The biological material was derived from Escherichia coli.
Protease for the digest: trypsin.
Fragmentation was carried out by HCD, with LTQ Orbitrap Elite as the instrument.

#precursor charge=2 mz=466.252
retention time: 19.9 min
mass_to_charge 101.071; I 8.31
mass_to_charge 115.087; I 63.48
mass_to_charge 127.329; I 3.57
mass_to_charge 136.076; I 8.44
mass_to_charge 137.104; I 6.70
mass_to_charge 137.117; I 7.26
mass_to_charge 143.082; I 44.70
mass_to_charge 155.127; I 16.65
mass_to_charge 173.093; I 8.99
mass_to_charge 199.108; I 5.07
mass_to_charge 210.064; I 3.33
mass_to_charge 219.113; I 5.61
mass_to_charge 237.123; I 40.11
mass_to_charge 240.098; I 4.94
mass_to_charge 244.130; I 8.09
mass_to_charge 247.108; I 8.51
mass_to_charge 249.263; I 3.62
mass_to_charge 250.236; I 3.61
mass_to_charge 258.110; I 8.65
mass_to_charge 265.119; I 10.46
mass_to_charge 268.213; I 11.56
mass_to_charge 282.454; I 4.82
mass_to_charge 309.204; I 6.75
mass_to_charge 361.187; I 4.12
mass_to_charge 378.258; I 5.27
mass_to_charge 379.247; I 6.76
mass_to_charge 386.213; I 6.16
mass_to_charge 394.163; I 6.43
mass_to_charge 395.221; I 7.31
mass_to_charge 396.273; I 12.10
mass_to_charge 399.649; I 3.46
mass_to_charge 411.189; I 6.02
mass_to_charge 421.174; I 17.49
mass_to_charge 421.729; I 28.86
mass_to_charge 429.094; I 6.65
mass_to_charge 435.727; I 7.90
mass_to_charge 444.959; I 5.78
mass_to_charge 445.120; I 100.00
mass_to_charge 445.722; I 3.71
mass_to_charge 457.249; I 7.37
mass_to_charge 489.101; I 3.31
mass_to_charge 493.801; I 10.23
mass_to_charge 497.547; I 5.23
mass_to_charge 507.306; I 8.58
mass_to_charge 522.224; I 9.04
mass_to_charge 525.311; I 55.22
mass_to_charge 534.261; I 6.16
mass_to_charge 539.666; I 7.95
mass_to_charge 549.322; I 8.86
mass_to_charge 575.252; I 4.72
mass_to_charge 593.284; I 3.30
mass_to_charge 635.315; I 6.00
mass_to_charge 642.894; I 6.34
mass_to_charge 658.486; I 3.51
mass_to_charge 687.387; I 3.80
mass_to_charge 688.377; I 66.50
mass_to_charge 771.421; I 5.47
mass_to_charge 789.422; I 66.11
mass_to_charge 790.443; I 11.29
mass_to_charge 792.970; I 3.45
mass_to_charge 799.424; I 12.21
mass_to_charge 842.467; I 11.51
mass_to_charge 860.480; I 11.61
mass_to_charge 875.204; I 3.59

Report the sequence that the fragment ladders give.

The precursor m/z of 466.252 at charge 2+ translates to a neutral mass of 930.489 Da.

y series, read from the C-terminus, starting from water plus a proton (19.018):
y1 155.127: +136.109 = K(+8.01)
y2 268.213: +113.086 = L/I
y3 396.273: +128.060 = Q
y4 525.311: +129.038 = E
y5 688.377: +163.066 = Y
y6 789.422: +101.045 = T
Interval from the last y ion to the full peptide (MH+): 142.07 = possibly A + A

b-ion ladder, read starting at the N-terminus, from a single proton (1.007):
b2 143.082: +142.075 = possibly A + A
b3 244.130: +101.048 = T

Result: <142.075>TYEQLK[Label:13C(6)15N(2)], incomplete where a mass is shown. L is written for L/I.

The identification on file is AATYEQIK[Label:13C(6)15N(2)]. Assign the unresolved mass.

Gap 142.075 -> AA (142.074)
The whole peptide comes to 930.490 Da, against 930.489 measured.

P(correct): 99%
Peaks accounted for: 688.377 y5 | 789.422 y6 | 115.087 a2 | 525.311 y4 | 143.082 b2 | 237.123 int TY-CO | 421.729 y7-H2O++ | 421.174 int YEQ | 155.127 y1 | 396.273 y3 | 268.213 y2 | 265.119 int TY | 522.224 int TYEQ | 173.093 int AT | 258.110 int EQ | 507.306 y4-H2O | 247.108 int TY-H2O | 136.076 imm(Y) | 101.071 imm(Q) | 244.130 b3 | 457.249 parent-H2O++ | 395.221 y6++ | 137.117 y1-H2O | 379.247 y3-NH3 | 394.163 int TYE | 534.261 int YEQI | 386.213 y6-H2O++ | 771.421 y6-H2O | 378.258 y3-H2O | 240.098 int EQ-H2O